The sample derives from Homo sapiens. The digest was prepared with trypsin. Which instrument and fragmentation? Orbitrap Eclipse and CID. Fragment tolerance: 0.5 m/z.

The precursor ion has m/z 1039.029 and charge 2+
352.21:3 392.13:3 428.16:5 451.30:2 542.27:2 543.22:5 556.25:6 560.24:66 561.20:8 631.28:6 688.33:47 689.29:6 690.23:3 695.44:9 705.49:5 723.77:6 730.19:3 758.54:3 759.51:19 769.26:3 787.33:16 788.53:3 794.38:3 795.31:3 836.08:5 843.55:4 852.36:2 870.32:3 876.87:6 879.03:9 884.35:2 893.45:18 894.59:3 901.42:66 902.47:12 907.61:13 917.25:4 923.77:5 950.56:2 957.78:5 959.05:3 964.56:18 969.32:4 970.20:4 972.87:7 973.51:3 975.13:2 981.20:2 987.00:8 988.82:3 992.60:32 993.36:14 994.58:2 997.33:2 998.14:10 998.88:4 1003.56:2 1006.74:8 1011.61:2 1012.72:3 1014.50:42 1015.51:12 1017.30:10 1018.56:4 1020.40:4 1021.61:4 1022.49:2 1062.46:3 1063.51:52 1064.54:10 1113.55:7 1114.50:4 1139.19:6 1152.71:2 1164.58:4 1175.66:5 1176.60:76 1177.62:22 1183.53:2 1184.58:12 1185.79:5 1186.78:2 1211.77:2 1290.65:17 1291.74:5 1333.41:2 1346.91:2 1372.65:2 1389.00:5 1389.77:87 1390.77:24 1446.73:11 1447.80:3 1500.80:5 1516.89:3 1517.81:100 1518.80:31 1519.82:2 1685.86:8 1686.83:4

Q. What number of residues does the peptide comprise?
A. 18 residues.

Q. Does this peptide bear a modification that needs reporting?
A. Yes. Present: a TMTpro tag on the N-terminus and carbamidomethylation on C3.

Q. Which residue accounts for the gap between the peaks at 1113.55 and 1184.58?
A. A gap of 71.03 fits alanine (A), residue mass 71.04.

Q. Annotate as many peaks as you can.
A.
392.13: y4+
542.27: y6-H2O+
543.22: y6-NH3+
560.24: y6+
561.20: y6+ iso1
631.28: y7+
688.33: y8+
689.29: y8+ iso1
787.33: y9+
788.53: y9+ iso1
794.38: b4+
884.35: y10-NH3+
893.45: b5+
894.59: b5+ iso1
901.42: y10+
902.47: y10+ iso1
964.56: b6+
1014.50: y11+
1015.51: y11+ iso1
1063.51: b7+
1064.54: b7+ iso1
1113.55: y12+
1114.50: y12+ iso1
1176.60: b8+
1177.62: b8+ iso1
1184.58: y13+
1290.65: b9+
1291.74: b9+ iso1
1372.65: b10-NH3+
1389.77: b10+
1390.77: b10+ iso1
1446.73: b11+
1447.80: b11+ iso1
1500.80: b12-NH3+
1517.81: b12+
1518.80: b12+ iso1
1685.86: b14+
1686.83: b14+ iso1

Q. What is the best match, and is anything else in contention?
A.
1. [+304.2071]-TNC[+57.0215]NVAVINVGAPAAGMN - 0.99